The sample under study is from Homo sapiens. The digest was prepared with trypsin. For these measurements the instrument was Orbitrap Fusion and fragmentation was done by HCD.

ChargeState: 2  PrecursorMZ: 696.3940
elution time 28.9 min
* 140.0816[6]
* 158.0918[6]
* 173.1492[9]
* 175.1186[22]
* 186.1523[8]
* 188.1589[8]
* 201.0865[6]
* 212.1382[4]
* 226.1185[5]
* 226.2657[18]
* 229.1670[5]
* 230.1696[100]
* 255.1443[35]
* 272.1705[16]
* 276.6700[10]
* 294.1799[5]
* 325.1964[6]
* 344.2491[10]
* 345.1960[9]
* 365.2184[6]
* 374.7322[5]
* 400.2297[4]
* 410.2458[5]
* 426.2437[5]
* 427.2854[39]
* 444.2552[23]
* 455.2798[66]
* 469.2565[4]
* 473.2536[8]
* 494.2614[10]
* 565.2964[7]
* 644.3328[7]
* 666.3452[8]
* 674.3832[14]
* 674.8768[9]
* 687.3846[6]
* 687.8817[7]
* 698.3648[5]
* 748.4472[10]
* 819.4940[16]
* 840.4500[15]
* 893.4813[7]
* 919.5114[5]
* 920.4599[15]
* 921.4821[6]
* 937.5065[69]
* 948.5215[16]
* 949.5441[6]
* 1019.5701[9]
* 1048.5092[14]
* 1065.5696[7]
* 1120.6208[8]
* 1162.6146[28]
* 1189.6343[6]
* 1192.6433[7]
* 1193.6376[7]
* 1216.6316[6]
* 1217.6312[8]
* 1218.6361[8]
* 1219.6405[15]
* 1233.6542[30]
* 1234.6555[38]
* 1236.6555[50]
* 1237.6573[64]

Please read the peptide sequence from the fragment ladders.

The precursor ion (m/z 696.3940, charge 2+) has a neutral mass of 1390.773 Da.

y ladder (C-terminus first), start = water + proton (19.018):
y1 175.1186: +156.1008 = R
y2 272.1705: +97.0519 = P
y4 444.2552: +172.0847 = tentatively A + T, order unknown
y6 644.3328: +200.0776 = tentatively A + E, order unknown
y8 840.4500: +196.1172 = tentatively P + V, order unknown
y9 937.5065: +97.0565 = P
y10 1065.5696: +128.0631 = Q
How far from the last y ion to MH+? 326.21 = P with the terminal +229.16

b ladder as read from the N-terminus, with a proton (1.007) as the base:
b2 455.2798: +454.2725 = tentatively P + Q, after taking off the terminal +229.16, order unknown
b ion 748.4472: +293.1674 = tentatively H + R, order unknown
b ion 819.4940: +71.0468 = A
b ion 948.5215: +129.0275 = E
b ion 1019.5701: +71.0486 = A
b ion 1120.6208: +101.0507 = T
Subtract the last b ion from the whole peptide (MH+, less water): 253.15 = tentatively P + R, order unknown

From these steps alone: (tmt)-PQP[gap 196.1172]AEATPR.

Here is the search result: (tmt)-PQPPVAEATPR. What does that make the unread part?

Gap 196.1172 -> PV (196.121)
Its calculated mass is 1390.777 Da, and the precursor gives 1390.773.

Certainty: 0.99
Peak identities: 175.1186 y1, 272.1705 y2, 444.2552 y4, 644.3328 y6, 840.4500 y8, 937.5065 y9, 469.2565 y9++, 1065.5696 y10, 455.2798 b2, 748.4472 b5, 819.4940 b6, 948.5215 b7, 1019.5701 b8, 1120.6208 b9, 158.0918 y1-NH3, 255.1443 y2-NH3, 426.2437 y4-H2O, 427.2854 a2, 687.3846 parent-H2O++, 687.8817 parent-NH3++, 294.1799 int(PPV), 365.2184 int(PPVA), 494.2614 int(PPVAE), 565.2964 int(PPVAEA), 230.1696 tag ion